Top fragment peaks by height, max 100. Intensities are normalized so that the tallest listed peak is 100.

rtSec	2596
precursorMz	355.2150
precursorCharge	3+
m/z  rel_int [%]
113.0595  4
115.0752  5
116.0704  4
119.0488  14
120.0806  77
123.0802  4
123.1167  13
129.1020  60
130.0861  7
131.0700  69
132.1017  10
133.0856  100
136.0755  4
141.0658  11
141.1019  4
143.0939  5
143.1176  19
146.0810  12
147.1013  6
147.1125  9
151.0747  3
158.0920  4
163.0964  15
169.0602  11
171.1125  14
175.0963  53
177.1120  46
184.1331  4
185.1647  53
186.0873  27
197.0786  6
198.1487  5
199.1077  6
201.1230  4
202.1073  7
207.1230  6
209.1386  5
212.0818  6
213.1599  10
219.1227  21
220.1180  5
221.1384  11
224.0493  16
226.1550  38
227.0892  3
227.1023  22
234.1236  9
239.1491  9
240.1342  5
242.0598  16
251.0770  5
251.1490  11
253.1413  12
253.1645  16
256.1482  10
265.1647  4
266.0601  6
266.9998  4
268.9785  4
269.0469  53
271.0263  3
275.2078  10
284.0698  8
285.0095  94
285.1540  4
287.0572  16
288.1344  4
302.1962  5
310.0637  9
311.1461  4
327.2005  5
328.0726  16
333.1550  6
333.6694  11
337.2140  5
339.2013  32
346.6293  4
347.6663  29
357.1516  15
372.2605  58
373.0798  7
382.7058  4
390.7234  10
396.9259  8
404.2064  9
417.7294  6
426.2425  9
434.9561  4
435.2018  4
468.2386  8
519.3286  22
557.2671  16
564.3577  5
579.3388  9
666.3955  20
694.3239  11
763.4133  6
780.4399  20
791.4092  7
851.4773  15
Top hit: LVANFFPKK [99%]
Mods: none | Elemental formula: C53H82N12O11 | Theoretical neutral mass: 1062.6226 Da | Mass error: +0.5 ppm | Precursor neutral mass: 1062.623 Da | Residues whose order the peaks leave open: L1-V2
Marked peaks: 120.0806 is Imm-F, 129.1020 is y(1)-H2O, 130.0861 is y(1)-NH3, 147.1125 is y(1), 185.1647 is a(2), 213.1599 is b(2), 275.2078 is y(2), 285.1540 is internal VAN, 333.1550 is internal ANF, 372.2605 is y(3), 390.7234 is y(6)^2, 417.7294 is y(7)-NH3^2, 426.2425 is y(7)^2, 519.3286 is y(4), 666.3955 is y(5), 763.4133 is y(6)-NH3, 780.4399 is y(6), 851.4773 is y(7)

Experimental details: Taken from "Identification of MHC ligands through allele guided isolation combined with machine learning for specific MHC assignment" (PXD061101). The biological material was derived from Homo sapiens. The study tests how the acetonitrile concentration used to elute MHC class I ligands from C18 cartridges changes which ligands are recovered, including modified peptides and allele-specific ligands. Immunoprecipitated MHC eluates from one cell line lysate were split and eluted with 5%, 20%, 35%, 50% acetonitrile or a sequential mix. The data also support a new MHC class I ligand prediction algorithm. The sample: strain: LP-1; material: cell line MHC class I immunopeptides; extract: 35% acetonitrile C18 elution. Keep in mind that nobody digested this sample with a protease before measuring it. The measurements used Q Exactive as the mass spectrometer and HCD for fragmentation.